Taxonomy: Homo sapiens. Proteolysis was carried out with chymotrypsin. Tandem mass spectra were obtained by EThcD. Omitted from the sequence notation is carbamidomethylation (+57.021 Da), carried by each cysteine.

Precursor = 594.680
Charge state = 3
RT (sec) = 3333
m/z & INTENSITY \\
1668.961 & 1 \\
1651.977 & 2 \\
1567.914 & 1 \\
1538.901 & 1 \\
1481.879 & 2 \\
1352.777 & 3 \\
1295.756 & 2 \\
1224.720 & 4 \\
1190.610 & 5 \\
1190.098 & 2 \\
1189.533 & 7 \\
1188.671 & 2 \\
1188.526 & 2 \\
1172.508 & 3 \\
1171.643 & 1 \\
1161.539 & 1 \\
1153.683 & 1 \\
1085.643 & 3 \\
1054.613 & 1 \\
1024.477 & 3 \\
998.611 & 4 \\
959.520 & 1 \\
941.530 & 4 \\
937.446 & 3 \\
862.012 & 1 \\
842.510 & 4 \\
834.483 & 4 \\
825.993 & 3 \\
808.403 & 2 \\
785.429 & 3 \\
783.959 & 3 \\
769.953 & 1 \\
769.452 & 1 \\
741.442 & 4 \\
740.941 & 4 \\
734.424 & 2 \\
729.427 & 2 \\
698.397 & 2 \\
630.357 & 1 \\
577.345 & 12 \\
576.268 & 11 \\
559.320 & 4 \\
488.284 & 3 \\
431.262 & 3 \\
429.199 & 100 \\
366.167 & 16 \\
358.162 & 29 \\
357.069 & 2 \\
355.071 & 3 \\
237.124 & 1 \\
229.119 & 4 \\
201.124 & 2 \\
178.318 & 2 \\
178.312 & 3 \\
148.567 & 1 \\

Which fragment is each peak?
mz,ion
698.397,z6
785.429,z7
941.530,z8
1054.613,z9
1153.683,z10
577.345,z10^2
1295.756,z12
1352.777,z13
740.941,z14^2
769.452,z15^2
825.993,z16^2
229.119,b2
1224.720,b12
431.262,c4
488.284,c5
559.320,c6
630.357,c7
729.427,c8
842.510,c9
998.611,c10
1085.643,c11
734.424,c14^2
783.959,c15^2
834.483,c16^2
1481.879,z14+1
1538.901,z15+1
1651.977,z16+1
201.124,a2
741.442,z14^2 13C
769.953,z15^2 13C

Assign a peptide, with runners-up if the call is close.
1) DLGKGAAVIRSREPVTL (prob. 0.99)